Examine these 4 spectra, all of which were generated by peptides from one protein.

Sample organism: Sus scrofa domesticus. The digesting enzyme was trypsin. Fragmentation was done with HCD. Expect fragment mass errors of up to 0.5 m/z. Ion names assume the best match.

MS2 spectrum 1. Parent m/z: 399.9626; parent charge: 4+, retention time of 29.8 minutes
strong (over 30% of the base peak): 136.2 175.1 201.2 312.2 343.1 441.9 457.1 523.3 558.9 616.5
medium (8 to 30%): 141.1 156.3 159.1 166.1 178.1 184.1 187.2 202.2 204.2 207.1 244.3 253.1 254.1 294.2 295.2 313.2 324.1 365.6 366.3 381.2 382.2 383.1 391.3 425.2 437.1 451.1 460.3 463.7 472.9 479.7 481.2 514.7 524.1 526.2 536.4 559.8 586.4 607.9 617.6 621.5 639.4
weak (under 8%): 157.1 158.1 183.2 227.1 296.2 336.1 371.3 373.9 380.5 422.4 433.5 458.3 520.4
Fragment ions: y1 +R = 175.1, y2 +H = 312.2, y3 +I = 425.2, y4 +T = 526.2, y5 +L = 639.4, y7++ +SR = 441.9, y8++ +Y = 523.3, y9++ +A = 558.9, y10++ +D = 616.5, y11+++ +H = 457.1, b4 = 481.2, b8++ = 479.7, b9++ +L = 536.4, y1-NH3 = 158.1, a2 = 201.2, immonium Y = 136.2
What it could be:
  DIHDAYSRLTIHR, 99%

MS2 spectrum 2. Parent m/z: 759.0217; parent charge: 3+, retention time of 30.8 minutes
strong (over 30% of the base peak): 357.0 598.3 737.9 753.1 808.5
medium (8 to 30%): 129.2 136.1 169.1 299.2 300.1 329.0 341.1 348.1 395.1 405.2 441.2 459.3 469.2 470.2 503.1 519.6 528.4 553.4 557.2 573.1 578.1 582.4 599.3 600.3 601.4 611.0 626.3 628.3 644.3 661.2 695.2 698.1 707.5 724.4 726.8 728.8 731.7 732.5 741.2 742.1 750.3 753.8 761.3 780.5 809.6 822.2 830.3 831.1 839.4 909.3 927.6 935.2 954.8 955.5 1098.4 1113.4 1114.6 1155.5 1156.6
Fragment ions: y3 +HRM[Oxidation] = 459.3, y10++ = 661.2, b5 = 469.2, b6 +E = 598.3, b7 +P = 695.2, b8 +L = 808.5, b9 +F = 955.5, b11 +TG = 1113.4, b11++ = 557.2, b16++ = 909.3, a1 = 129.2, a3 = 299.2, y6 or y13++ = 839.4, p-H2O+++ = 753.1, immonium Y = 136.1, b6 isotope = 599.3, b8 isotope = 809.6
What it could be:
  RGIAAEPLFTGYC[Carbamidomethyl]NHEHRM[Oxidation], 95%

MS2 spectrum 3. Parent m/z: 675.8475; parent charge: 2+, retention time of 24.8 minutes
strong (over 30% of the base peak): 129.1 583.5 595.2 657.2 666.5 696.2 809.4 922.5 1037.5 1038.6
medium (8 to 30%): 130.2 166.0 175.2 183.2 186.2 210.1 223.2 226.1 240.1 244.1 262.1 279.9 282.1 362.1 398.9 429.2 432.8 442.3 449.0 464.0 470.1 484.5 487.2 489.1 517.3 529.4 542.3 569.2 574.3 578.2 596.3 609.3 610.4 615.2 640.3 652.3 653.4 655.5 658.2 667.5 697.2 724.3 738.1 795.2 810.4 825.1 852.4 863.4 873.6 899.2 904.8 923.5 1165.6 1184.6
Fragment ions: y1 +R = 175.2, y4 +PC[Carbamidomethyl]Y = 595.2, y5 +T = 696.2, y6 +L = 809.4, y7 +L = 922.5, y8 +D = 1037.5, y9 +K = 1165.6, y9++ = 583.5, b2 +GQ = 186.2, b4 +KD = 429.2, b5 +L = 542.3, b6 +L = 655.5, y4-NH3 = 578.2, p-H2O++ = 666.5, y4 isotope = 596.3, y5 isotope = 697.2, y6 isotope = 810.4, y7 isotope = 923.5, y8 isotope = 1038.6
What it could be:
  GQKDLLTPC[Carbamidomethyl]YR, 99%

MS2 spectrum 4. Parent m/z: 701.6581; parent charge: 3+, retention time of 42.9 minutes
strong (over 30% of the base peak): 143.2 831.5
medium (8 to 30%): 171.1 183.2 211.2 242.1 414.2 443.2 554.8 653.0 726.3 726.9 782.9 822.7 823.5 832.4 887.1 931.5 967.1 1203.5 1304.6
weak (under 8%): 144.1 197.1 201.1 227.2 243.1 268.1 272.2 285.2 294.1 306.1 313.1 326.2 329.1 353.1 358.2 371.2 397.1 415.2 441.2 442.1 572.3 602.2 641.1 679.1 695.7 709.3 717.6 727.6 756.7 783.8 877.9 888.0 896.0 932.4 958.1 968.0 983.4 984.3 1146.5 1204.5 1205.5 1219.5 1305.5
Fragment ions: y2 +RM = 306.1, y3 +H = 443.2, y4 +E = 572.3, y5 +H = 709.3, y7 +C[Carbamidomethyl]N = 983.4, y8 +Y = 1146.5, y9 +G = 1203.5, y9++ = 602.2, y10 +T = 1304.6, y10++ = 653.0, y11++ +F = 726.3, y12++ +L = 782.9, y13++ +P = 831.5, y13+++ = 554.8, y14++ +E = 896.0, y15++ +A = 931.5, y16++ +A = 967.1, b2 +GI = 171.1, b3 +A = 242.1, b4 +A = 313.1, b5 +E = 442.1, y14-H2O++ = 887.1, a2 = 143.2, a4 = 285.2, a5 = 414.2, y7 isotope = 984.3, y9 isotope = 1204.5, y10 isotope = 1305.5
What it could be:
  GIAAEPLFTGYC[Carbamidomethyl]NHEHRM, 99%

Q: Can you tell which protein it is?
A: Beta-hexosaminidase subunit beta (HEXB, Q29548).

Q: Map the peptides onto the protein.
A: GQKDLLTPCYR (275-285), DIHDAYSRLTIHR (495-507), RGIAAEPLFTGYCNHEHRM (513-531), GIAAEPLFTGYCNHEHRM (514-531).

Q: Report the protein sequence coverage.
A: In residues: 43 of 531, or 8%.